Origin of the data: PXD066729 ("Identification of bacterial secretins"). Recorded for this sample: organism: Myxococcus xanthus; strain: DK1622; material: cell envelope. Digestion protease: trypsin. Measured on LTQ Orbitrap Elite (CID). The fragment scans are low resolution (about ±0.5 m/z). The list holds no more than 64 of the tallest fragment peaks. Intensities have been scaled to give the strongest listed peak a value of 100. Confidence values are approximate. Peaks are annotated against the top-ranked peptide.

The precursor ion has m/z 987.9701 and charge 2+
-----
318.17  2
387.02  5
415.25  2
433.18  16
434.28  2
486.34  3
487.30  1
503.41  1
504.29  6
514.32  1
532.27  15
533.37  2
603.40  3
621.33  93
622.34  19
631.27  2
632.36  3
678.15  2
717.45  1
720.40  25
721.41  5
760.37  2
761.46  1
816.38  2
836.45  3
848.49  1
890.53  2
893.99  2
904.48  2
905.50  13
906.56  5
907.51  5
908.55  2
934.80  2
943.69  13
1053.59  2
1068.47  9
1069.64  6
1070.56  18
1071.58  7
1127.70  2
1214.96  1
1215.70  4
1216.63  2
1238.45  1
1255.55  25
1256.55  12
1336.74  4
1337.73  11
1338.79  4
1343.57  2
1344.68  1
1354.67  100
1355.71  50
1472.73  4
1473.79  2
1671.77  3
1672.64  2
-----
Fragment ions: 486.34: b4-NH3 | 603.40: y6-H2O | 621.33: y6 | 622.34: y6 isotope | 632.36: b5 | 720.40: y7 | 721.41: y7 isotope | 760.37: b6 | 761.46: b6 isotope | 890.53: b7-NH3 | 905.50: y9 | 906.56: y9 isotope | 907.51: b7 | 908.55: b7 isotope | 1053.59: b8-NH3 | 1068.47: y10 | 1069.64: y10 isotope | 1070.56: b8 | 1071.58: b8 isotope | 1127.70: b9 | 1215.70: y11 | 1216.63: y11 isotope | 1255.55: b10 | 1256.55: b10 isotope | 1336.74: b11-H2O | 1337.73: b11-NH3 | 1338.79: b11-NH3 isotope | 1343.57: y12 | 1344.68: y12 isotope | 1354.67: b11 | 1355.71: b11 isotope | 1472.73: y13 | 1473.79: y13 isotope | 1671.77: b14 | 1672.64: b14 isotope
Plausible peptides:
* QQFVEQFYGQVPGYDVA	0.99
Mods: none
Calculated monoisotopic mass: 1973.9159 Da
Mass error: +4.9 ppm
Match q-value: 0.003
Protein match: General secretion pathway protein D (gspD, Q1D9E0)
Position in protein: 726-742
Precursor neutral mass: 1973.926 Da
Cleavage: one end was not made by the enzyme
Order not fixed by the main ion series: Q1-V4, P12-Y14, D15-A17